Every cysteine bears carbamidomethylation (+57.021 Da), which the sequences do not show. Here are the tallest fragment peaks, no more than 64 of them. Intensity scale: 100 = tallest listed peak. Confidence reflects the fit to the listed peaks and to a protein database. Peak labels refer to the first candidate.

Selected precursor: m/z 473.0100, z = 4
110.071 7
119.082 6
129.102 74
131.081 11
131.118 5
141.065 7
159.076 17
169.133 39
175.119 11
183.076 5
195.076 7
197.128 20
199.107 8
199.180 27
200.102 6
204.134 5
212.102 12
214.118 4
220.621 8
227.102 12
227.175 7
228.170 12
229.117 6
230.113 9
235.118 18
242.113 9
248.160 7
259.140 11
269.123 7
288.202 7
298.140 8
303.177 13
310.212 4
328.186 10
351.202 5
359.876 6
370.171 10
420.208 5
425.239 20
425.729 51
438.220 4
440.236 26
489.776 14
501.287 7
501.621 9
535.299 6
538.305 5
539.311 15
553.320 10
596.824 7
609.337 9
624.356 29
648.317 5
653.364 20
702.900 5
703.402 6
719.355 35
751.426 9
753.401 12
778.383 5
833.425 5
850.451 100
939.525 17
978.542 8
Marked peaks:
- 175.119: y1
- 303.177: y2
- 440.236: y3
- 220.621: y3++
- 553.320: y4
- 624.356: y5
- 753.401: y6
- 850.451: y7
- 425.729: y7++
- 978.542: y8
- 489.776: y8++
- 539.311: y9++
- 359.876: y9+++
- 596.824: y10++
- 653.364: y11++
- 702.900: y12++
- 751.426: y13++
- 501.287: y13+++
- 159.076: b2
- 833.425: y7-NH3
- 141.065: b2-H2O
- 242.113: b3-H2O
- 370.171: b4-H2O
- 131.081: a2
- 169.133: int. PV-CO
- 197.128: int. PV
- 199.107: int. PE-CO
- 212.102: int. TQ-H2O
- 227.102: int. PE
- 228.170: int. VK
- 229.117: int. LD
- 230.113: int. TQ
- 298.140: int. PEA
- 310.212: int. PVL
- 328.186: int. VLD
- 425.239: int. PVLD
- 110.071: imm H
- 501.621: y13+++ 13C
- 703.402: y12++ 13C
First choice: TGTQPVLDVKPEAIHQR (99%)
Mods: none
Formula: C82H137N25O26
Share of listed intensity explained: 67%
Protein match: Fructose-1,6-bisphosphatase isozyme 2 (FBP2, O00757)
Residues: 298-314
Taxon: Homo sapiens
Neutral mass: 1888.011 Da

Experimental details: Taxonomy: Homo sapiens. Fragmentation was carried out by HCD.